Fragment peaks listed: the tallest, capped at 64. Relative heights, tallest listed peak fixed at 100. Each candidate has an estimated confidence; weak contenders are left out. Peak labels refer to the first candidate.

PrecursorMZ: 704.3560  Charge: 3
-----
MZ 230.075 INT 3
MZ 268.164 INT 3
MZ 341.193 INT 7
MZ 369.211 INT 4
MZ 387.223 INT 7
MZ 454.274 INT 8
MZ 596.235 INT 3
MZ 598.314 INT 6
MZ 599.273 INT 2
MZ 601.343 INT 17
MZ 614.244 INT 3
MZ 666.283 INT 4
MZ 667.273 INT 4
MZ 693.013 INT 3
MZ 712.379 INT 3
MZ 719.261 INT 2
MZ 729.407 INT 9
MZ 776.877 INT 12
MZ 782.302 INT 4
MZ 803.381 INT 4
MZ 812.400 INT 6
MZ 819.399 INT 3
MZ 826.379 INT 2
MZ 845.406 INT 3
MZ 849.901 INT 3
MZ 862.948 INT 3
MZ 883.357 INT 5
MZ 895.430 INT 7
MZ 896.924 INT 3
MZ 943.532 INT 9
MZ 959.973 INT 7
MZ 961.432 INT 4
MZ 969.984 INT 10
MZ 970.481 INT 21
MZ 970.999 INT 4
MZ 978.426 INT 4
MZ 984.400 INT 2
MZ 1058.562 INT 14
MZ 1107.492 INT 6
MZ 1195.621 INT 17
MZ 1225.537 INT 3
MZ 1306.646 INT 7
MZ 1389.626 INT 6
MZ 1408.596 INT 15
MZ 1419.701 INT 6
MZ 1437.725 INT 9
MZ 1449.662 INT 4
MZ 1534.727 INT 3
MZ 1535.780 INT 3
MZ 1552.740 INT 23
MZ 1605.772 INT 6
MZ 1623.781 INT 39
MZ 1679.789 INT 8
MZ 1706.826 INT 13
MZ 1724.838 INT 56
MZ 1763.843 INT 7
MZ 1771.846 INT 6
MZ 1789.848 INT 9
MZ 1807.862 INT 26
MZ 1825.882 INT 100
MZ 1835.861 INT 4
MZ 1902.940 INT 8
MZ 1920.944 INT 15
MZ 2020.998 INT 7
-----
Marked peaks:
- y3 +GHK, 341.193
- y4 +L, 454.274
- y5 +F, 601.343
- y6 +Q, 729.407
- y8 +TL, 943.532
- y9 +D, 1058.562
- y10 +H, 1195.621
- y10^2, 598.314
- y12 +NQ, 1437.725
- y13 +D, 1552.740
- y13^2, 776.877
- y14 +A, 1623.781
- y14^2, 812.400
- y15 +T, 1724.838
- y16 +T, 1825.882
- y17^2 +I, 969.984
- b4, 387.223
- y6-NH3, 712.379
- y11-NH3, 1306.646
- y12-H2O, 1419.701
- y13-H2O, 1534.727
- y14-H2O, 1605.772
- y14-H2O^2, 803.381
- y15-H2O, 1706.826
- y16-H2O, 1807.862
- y17-H2O, 1920.944
- b3-H2O, 268.164
- b4-H2O, 369.211
- DN internal, 230.075
- y17^2 isotope, 970.481
Putative peptide: ATITTADNQHDTLQFLGHK, probability 99%
Formula: C91H143N27O31
Calculated monoisotopic mass: 2110.0443 Da
Error: +0.9 ppm
Explained intensity: 74%
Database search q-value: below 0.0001
Precursor neutral mass: 2110.046 Da
Residues the ladder does not order: A1-T2, N8-Q9, T12-L13, G17-K19

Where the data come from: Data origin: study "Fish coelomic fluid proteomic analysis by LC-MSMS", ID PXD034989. Enzymatic digestion was performed using trypsin. Spectra from timsTOF Pro.